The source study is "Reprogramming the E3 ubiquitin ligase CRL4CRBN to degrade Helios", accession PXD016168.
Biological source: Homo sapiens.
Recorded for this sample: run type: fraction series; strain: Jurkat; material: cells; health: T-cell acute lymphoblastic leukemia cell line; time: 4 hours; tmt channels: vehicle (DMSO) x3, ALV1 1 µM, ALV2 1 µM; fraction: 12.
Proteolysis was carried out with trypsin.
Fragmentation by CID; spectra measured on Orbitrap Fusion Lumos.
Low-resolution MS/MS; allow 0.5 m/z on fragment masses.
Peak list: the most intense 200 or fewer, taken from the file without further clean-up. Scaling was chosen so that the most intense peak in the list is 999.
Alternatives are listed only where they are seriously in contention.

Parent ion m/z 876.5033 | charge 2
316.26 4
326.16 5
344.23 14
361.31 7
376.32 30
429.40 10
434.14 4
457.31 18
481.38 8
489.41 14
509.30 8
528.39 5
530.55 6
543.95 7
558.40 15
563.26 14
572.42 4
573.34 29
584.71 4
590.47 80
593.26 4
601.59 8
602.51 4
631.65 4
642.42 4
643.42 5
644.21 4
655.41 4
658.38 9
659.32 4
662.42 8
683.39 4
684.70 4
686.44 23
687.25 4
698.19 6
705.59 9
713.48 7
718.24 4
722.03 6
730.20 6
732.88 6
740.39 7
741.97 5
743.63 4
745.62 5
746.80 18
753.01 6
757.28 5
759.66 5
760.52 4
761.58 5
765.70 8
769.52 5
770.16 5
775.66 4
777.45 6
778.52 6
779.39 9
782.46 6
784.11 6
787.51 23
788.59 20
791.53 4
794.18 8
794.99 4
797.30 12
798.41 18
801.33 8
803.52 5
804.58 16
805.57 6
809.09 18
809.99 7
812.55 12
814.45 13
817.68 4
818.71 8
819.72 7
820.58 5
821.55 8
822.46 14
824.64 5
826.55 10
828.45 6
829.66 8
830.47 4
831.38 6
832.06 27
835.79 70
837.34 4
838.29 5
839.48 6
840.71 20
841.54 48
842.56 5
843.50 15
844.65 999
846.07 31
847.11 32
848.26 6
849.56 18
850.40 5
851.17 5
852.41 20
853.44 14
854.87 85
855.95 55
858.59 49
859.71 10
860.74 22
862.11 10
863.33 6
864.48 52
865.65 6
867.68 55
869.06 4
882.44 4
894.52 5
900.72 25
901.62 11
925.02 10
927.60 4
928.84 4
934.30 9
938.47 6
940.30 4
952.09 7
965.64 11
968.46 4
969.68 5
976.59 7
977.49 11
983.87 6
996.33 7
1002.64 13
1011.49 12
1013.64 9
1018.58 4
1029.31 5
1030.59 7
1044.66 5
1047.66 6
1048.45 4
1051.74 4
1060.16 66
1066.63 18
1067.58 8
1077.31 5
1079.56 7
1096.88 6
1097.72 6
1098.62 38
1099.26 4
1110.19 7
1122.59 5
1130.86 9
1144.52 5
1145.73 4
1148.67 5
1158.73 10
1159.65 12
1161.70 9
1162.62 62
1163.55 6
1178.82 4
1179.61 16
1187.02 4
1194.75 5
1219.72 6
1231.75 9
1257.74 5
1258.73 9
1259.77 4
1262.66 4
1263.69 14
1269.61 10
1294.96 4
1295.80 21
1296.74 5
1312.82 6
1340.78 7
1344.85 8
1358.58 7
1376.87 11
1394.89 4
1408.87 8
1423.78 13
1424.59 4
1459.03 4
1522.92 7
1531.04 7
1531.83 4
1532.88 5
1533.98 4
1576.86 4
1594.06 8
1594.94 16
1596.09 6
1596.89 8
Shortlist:
#1 [+229.1629]-NITQTLM[+15.9949]DTLK[+229.1629] (prob. 99%)
Molecular formula: C70[13C]8H136N16[15N]2O24S
Precursor mass error: +0.9 ppm
Intensity explained: 13%
Protein match: Rab3 GTPase-activating protein non-catalytic subunit (RAB3GAP2, Q9H2M9)
Residues: 611-621
Observed mass: 1750.992 Da
Order not fixed by the main ion series: N1-I2, T3-Q4, M7-D8, T9-L10
Fragment ions: y1 = 376.32; y3-NH3 = 573.34; y3 = 590.47; b4 = 686.44; b4 M+1 = 687.25; b5 = 787.51; y5 = 852.41; y5 M+1 = 853.44; p-H2O²⁺ = 867.68; b6 = 900.72; b6 M+1 = 901.62; b8 = 1162.62; b8 M+1 = 1163.55; y9 = 1295.80; y9 M+1 = 1296.74